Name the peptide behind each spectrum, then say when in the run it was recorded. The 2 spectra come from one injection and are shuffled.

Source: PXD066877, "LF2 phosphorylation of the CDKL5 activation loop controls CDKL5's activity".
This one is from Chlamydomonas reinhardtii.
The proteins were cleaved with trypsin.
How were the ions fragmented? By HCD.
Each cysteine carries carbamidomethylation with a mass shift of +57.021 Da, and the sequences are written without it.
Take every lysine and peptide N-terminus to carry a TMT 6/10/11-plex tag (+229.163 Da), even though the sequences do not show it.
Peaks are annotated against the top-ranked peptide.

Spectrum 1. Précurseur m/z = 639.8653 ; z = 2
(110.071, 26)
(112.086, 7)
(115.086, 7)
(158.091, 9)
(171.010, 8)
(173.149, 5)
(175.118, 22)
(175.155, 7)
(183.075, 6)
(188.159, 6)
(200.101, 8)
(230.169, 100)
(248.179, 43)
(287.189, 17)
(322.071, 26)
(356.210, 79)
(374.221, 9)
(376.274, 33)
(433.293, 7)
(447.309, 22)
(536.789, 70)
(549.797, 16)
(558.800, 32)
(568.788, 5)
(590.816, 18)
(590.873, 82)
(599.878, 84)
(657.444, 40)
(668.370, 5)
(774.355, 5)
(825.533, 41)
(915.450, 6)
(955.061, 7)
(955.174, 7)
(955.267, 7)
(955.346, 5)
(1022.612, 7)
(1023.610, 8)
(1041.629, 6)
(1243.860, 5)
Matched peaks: [(376.274, "y1"), (447.309, "y2"), (657.444, "y4"), (825.533, "y6"), (287.189, "b1"), (356.210, "b2-H3PO4"), (590.873, "parent-H3PO4++"), (230.169, "cleaved tag")]
Proposed peptide: GS[+79.9663]PAPIAK 99%
RT (min): 188.0

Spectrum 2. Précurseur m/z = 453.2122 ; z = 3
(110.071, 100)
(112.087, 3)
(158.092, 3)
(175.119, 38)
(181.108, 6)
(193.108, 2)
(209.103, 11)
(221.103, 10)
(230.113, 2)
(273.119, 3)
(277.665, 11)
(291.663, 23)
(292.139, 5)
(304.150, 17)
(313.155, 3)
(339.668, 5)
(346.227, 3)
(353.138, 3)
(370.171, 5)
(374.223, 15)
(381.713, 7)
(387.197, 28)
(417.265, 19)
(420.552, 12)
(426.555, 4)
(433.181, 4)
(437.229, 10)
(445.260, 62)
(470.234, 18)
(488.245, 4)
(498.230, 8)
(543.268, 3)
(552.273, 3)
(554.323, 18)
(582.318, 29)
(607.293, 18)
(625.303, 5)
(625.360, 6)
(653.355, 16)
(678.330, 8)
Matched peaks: [(175.119, "y1"), (387.197, "y3"), (353.138, "y5++"), (374.223, "b2"), (445.260, "b3"), (582.318, "b4"), (291.663, "b4++"), (653.355, "b5"), (158.092, "y1-NH3"), (273.119, "y2-NH3"), (370.171, "y3-NH3"), (470.234, "y4-H3PO4"), (607.293, "y5-H3PO4"), (304.150, "y5-H3PO4++"), (678.330, "y6-H3PO4"), (339.668, "y6-H3PO4++"), (437.229, "b7-H3PO4++"), (543.268, "b9-H3PO4++"), (346.227, "a2"), (417.265, "a3"), (554.323, "a4"), (625.360, "a5"), (420.552, "parent-H3PO4+++"), (181.108, "AH-CO internal"), (209.103, "AH internal"), (110.071, "H immonium"), (112.087, "R-NH3 immonium")]
Proposed peptide: GSAHAHT[+79.9663]PDR 99%
RT (min): 55.4